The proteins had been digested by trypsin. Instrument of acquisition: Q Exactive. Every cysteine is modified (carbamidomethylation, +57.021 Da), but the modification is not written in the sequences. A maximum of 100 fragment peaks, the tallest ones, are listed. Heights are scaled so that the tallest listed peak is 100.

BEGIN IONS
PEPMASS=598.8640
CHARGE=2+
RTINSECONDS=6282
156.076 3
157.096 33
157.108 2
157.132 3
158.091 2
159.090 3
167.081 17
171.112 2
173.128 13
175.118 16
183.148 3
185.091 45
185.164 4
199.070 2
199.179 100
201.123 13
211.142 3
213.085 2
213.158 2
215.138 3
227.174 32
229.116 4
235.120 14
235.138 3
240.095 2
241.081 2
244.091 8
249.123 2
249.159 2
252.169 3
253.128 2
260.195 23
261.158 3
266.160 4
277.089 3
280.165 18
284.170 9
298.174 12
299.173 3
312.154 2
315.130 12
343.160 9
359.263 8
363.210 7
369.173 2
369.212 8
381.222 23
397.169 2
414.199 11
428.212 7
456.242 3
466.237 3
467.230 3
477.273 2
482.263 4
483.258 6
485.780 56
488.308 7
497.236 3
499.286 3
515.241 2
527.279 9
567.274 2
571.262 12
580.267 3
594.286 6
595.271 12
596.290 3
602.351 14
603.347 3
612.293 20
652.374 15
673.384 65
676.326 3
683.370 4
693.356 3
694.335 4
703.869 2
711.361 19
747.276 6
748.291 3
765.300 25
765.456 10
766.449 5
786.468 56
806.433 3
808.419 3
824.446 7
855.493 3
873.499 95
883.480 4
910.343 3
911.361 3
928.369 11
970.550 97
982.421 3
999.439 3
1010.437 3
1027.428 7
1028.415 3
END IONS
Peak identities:
260.195: y2 +LK
359.263: y3 +V
488.308: y4 +E
602.351: y5 +N
673.384: y6 +A
786.468: y7 +I
873.499: y8 +S
970.550: y9 +P
485.780: y9^2
227.174: b2 +IL
855.493: y8-H2O
199.179: a2
157.096: int. PS-CO
167.081: int. PS-H2O
173.128: int. SI-CO
183.148: int. LP-CO
185.091: int. PS
185.164: int. VL-CO
201.123: int. SI
211.142: int. LP
213.158: int. VL
229.116: int. EV
244.091: int. NE
280.165: int. LPS-H2O
298.174: int. LPS
315.130: int. ANE
343.160: int. NEV
369.212: int. PSIA
414.199: int. ANEV
428.212: int. IANE
456.242: int. NEVL
612.293: int. PSIANE
Call: ILPSIANEVLK (prob. 0.99)
Modified residues: none
Monoisotopic mass: 1195.7176 Da
Error: -3.5 ppm
Bond coverage: 8 of 10
Precursor neutral mass: 1195.713 Da
Order taken from the database: L10-K11